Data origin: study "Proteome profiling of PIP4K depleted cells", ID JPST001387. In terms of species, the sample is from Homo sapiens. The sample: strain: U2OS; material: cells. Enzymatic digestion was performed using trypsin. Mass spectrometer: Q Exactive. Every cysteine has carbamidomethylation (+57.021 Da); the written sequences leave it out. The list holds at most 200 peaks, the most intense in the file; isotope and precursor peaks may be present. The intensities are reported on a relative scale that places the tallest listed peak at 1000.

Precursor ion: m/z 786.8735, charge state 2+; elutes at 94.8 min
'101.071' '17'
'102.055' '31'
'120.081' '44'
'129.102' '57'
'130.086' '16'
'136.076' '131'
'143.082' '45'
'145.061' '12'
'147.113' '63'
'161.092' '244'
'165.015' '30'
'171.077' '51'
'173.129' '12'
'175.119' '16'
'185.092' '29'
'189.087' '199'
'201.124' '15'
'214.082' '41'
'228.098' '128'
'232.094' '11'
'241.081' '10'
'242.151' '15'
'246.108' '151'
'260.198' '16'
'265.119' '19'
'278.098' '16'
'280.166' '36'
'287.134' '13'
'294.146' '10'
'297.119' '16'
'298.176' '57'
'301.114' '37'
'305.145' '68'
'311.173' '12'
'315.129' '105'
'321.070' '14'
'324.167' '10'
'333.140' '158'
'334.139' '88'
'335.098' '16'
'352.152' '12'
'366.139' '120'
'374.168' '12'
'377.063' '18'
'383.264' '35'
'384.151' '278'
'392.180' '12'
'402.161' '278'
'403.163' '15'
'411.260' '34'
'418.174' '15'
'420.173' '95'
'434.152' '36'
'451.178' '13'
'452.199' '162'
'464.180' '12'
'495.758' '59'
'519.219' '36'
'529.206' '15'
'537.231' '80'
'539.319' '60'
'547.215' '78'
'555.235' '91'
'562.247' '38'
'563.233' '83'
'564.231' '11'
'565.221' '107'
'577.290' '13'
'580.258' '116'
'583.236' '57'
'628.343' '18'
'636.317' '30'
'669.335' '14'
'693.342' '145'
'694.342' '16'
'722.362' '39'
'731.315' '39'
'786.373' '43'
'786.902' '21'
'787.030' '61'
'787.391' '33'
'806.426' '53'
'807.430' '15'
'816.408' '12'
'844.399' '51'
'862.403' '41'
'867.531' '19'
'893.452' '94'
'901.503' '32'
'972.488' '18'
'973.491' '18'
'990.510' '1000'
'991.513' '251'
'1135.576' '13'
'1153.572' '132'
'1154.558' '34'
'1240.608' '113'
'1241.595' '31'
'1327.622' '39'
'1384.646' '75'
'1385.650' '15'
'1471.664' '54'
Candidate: ASSSPGRGGSSEPGSPR
Assignment confidence: 90%
Mods: none
Molecular formula: C61H101N23O26
Error: +2.3 ppm
Stretches of unproven order: A1-S3, P5-S10, S11-P16
Peak assignments: 102.055 [immonium E], 175.119 [y_1], 228.098 [b_3-H2O], 246.108 [b_3], 305.145 [a_4], 315.129 [b_4-H2O], 333.140 [b_4], 844.399 [b_10], 1240.608 [y_13], 1327.622 [y_14]